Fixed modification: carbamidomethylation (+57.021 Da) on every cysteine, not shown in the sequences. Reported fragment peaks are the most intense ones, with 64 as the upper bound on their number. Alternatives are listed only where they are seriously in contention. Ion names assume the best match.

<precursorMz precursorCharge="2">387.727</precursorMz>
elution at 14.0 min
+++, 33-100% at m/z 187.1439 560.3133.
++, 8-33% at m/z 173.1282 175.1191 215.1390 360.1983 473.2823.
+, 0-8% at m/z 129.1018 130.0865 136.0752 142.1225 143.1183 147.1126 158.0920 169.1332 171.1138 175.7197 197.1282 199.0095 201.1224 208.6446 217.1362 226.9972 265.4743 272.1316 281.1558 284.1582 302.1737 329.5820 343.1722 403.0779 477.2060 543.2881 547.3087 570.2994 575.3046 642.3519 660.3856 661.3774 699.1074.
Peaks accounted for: 175.1191 -> y1, 360.1983 -> y3, 473.2823 -> y4, 560.3133 -> y5, 215.1390 -> b2, 302.1737 -> b3, 158.0920 -> y1-NH3, 272.1316 -> y2-NH3, 343.1722 -> y3-NH3, 543.2881 -> y5-NH3, 197.1282 -> b2-H2O, 284.1582 -> b3-H2O, 187.1439 -> a2, 173.1282 -> internal LS-CO, 201.1224 -> internal LS
Putative peptide: TLSIANR - fairly confident, 95%
Modifications: none
Theoretical neutral mass: 773.4396 Da
Bonds covered: 4 of 6
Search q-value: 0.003
Peptide ends: one end was not made by the enzyme

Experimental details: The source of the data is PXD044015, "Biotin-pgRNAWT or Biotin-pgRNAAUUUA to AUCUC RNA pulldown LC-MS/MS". organism=Homo sapiens. Biotinylated pgRNA (wild type or ARE mutant) on streptavidin beads incubated with cell lysate, eluted with biotin; urea digestion, C18 StageTip desalting; Orbitrap Exploris 480 with FAIMS Pro, DDA proteomics. Recorded for this sample: material: cell lysate; extract: RNA pulldown eluate (biotinylated pgRNA bait). The protease used was trypsin. The instrument in this experiment was Orbitrap Exploris 480; ions were fragmented by HCD.